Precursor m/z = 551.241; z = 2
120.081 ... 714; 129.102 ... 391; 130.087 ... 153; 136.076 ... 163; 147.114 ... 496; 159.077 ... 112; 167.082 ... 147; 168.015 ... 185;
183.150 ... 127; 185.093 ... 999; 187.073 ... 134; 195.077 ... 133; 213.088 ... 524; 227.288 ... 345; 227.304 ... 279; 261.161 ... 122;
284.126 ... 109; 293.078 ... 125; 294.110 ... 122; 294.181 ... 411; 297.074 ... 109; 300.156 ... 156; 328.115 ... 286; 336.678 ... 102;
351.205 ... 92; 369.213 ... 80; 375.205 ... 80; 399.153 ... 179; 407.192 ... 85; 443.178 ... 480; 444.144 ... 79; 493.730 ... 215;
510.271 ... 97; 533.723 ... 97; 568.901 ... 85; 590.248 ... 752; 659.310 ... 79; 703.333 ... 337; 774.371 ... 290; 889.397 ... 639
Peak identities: 147.114 = y1; 294.181 = y2; 443.178 = y3; 590.248 = y4; 703.333 = y5; 774.371 = y6; 889.397 = y7; 493.730 = y8++; 213.088 = b2; 328.115 = b3; 399.153 = b4; 659.310 = b6; 129.102 = y1-H2O; 130.087 = y1-NH3; 195.077 = b2-H2O; 185.093 = a2; 159.077 = int(N[+0.9840]A-CO); 187.073 = int(N[+0.9840]A); 261.161 = int(IF); 284.126 = int(PN[+0.9840]A); 297.074 = int(FC[+45.9877]); 300.156 = int(N[+0.9840]AI); 444.144 = int(FC[+45.9877]F); 120.081 = Imm-F
ID: DPN[+0.9840]AIFC[+45.9877]FK
Posterior probability: 0.99
Intensity explained: 78%; Cleavages seen: 8 of 8

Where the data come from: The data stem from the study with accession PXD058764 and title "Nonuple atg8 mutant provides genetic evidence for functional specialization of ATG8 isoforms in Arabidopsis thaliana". The sample was obtained from Arabidopsis thaliana. The peptides come from proteins digested with trypsin. Measured on Orbitrap Exploris 480 (HCD).